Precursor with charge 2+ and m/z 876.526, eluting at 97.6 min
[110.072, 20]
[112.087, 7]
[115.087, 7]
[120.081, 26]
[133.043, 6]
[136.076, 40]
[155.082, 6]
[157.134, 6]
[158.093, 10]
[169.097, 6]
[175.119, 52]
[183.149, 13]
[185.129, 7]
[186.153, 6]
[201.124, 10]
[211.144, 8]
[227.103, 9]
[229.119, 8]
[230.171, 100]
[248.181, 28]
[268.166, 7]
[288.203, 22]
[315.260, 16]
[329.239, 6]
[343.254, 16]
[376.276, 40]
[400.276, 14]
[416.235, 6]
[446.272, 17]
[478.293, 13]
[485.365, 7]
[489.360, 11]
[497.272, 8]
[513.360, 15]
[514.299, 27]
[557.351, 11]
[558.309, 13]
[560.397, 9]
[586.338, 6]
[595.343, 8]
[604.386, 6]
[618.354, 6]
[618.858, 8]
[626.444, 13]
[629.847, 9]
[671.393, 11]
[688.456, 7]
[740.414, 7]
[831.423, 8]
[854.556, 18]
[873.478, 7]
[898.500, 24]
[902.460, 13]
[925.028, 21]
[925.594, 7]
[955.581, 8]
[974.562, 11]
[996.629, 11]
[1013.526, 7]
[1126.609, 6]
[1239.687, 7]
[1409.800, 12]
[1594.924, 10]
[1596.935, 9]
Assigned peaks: y1 +R (175.119) | y2 +L (288.203) | y4 +PE (514.299) | y8 (898.500) | y9 +D (1013.526) | y10 +L (1126.609) | y11 +L (1239.687) | y13 +GL (1409.800) | b1 +[TMT6plex]-I (343.254) | b2 +G (400.276) | b3 +L (513.360) | b4 +L (626.444) | b6 +LD (854.556) | b7 +A (925.594) | b8 +A (996.629) | y1-NH3 (158.093) | y4-NH3 (497.272) | a1 (315.260) | a3 (485.365) | imm. R-NH3 (112.087) | intact tag (230.171)
Sequence: [TMT6plex]-IGLLLDAAIEPELR (0.99)
Modified residues: a TMT 6/10/11-plex tag on the N-terminus
Intensity explained: 45%
Bond coverage: 11 of 13
From protein: Uncharacterized lipoprotein syc1174_c (syc1174_c, P08452)
Location: 86-99
Organism: Synechococcus sp.
Precursor neutral mass: 1751.037 Da

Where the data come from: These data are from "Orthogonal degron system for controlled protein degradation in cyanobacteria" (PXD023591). Organism of origin: Synechococcus elongatus PCC 7942 = FACHB-805. Conditions of this sample: strain: PCC 7942; method: TMT labelling, nanoLC-MS/MS Q Exactive HF-X, HCD DDA; mixed conditions: uninduced, 2 h induced, 4 h induced degron system (3 replicates each). The digestion used trypsin.